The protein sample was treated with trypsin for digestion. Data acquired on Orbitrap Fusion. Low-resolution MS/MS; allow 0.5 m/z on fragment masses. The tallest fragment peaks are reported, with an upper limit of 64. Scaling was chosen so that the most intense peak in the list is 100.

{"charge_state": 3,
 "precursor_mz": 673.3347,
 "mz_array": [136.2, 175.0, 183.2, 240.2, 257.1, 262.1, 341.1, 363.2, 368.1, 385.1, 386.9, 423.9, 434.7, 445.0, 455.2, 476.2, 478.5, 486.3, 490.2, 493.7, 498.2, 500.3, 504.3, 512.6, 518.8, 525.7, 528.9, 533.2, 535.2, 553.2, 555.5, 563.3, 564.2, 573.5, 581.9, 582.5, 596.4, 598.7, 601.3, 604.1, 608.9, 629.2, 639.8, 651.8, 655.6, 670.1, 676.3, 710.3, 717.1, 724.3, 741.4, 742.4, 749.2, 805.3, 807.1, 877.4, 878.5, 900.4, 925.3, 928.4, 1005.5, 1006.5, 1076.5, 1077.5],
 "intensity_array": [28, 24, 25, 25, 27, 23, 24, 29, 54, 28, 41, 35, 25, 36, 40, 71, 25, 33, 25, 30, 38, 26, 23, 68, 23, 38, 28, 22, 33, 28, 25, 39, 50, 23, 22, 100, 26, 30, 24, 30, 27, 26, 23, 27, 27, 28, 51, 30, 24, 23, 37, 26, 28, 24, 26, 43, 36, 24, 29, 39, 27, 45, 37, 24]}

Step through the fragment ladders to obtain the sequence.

At charge 3+, a precursor m/z of 673.3347 gives a neutral mass of 2016.982 Da.

We read the y series from the C-terminus, starting from water plus a proton (19.018):
y1 175.0: +156.0 = R
y2 262.1: +87.1 = S
y3 363.2: +101.1 = T
y4 476.2: +113.0 = L/I
y5 563.3: +87.1 = S
y6 676.3: +113.0 = L/I
y8 877.4: +201.1 = a gap (could be N + S, in either order)
y9 1005.5: +128.1 = K/Q
y10 1076.5: +71.0 = A
Going from the last y ion to the whole peptide (MH+): 941.5 = an unread stretch

b series, reading in from the N-terminus, initial value a proton (1.007):
b2 257.1: +256.1 = perhaps K/Q + K/Q
b3 385.1: +128.0 = K/Q
b4 498.2: +113.1 = L/I

Joining the ladders at b 498.2 and y 1076.5: 444.3 = an unread stretch

Together the steps give (256.1 Da)(K/Q)L(444.3 Da)A(K/Q)(201.1 Da)LSLTSR, with each open stretch written as its mass. Read L as L or I.

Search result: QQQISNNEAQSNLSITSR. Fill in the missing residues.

256.1: QQ, 256.117 by calculation
444.3: SNNE, 444.160 by calculation
201.1: SN, 201.075 by calculation
Calculated mass 2016.982 Da; observed 2016.982 Da.

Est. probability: 99%
Assignments:
| m/z | ion |
|---|---|
| 175.0 | y1 |
| 262.1 | y2 |
| 363.2 | y3 |
| 476.2 | y4 |
| 563.3 | y5 |
| 676.3 | y6 |
| 877.4 | y8 |
| 1005.5 | y9 |
| 1076.5 | y10 |
| 257.1 | b2 |
| 385.1 | b3 |
| 498.2 | b4 |
| 368.1 | b3-NH3 |
| 925.3 | b8-NH3 |
| 1077.5 | y10 isotope |